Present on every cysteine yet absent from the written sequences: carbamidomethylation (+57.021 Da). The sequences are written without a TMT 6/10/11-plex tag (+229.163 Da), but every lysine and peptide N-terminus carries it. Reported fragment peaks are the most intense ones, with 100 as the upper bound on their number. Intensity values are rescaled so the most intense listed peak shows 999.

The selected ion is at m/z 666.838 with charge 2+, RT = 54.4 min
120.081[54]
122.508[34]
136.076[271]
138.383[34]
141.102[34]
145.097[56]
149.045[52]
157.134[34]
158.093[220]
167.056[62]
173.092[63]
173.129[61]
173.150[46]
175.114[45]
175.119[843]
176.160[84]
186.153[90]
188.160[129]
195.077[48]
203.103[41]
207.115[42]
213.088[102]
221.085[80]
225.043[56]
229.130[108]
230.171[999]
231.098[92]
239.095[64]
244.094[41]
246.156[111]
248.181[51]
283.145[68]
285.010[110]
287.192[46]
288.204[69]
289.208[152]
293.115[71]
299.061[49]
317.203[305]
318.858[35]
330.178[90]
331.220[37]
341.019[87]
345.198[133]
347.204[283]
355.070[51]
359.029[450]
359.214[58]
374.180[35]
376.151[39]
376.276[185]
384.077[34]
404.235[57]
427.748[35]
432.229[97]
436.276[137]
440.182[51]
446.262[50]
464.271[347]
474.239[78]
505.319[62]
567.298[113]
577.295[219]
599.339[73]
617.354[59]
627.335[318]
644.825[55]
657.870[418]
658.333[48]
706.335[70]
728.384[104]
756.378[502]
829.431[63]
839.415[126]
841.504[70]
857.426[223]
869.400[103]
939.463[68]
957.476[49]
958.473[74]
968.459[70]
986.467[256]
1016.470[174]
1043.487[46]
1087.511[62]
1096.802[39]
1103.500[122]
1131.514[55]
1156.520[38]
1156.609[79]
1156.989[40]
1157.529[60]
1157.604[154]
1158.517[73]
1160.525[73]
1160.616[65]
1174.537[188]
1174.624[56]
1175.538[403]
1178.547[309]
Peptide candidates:
- SFYETETAR (firm)
Modifications: only the fixed ones; Chemical formula: C56[13C]4H90N13[15N]O20; Matched intensity: 55%; Bonds covered: 8 of 8; Observed mass: 1331.661 Da; Order taken from the database: none
Interpreted peaks:
| m/z | ion |
|---|---|
| 175.119 | y(1) |
| 246.156 | y(2) |
| 347.204 | y(3) |
| 577.295 | y(5) |
| 706.335 | y(6) |
| 869.400 | y(7) |
| 1016.470 | y(8) |
| 317.203 | b(1) |
| 464.271 | b(2) |
| 627.335 | b(3) |
| 756.378 | b(4) |
| 857.426 | b(5) |
| 986.467 | b(6) |
| 1087.511 | b(7) |
| 158.093 | y(1)-NH3 |
| 229.130 | y(2)-NH3 |
| 330.178 | y(3)-NH3 |
| 446.262 | b(2)-H2O |
| 839.415 | b(5)-H2O |
| 968.459 | b(6)-H2O |
| 289.208 | a(1) |
| 436.276 | a(2) |
| 599.339 | a(3) |
| 728.384 | a(4) |
| 829.431 | a(5) |
| 958.473 | a(6) |
| 145.097 | TA-CO internal |
| 173.092 | TA internal |
| 203.103 | ET-CO internal |
| 213.088 | ET-H2O internal |
| 231.098 | ET internal |
| 293.115 | YE internal |
| 440.182 | FYE internal |
| 120.081 | imm(F) |
| 136.076 | imm(Y) |
| 230.171 | intact tag |

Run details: Organism of origin: Mus musculus. Experimental condition: material: spinal cord, Triton X-100 insoluble fraction; extract: 0.5% Triton X-100 insoluble fraction. Peptides were generated by digestion with trypsin. The instrument was Orbitrap Fusion Lumos.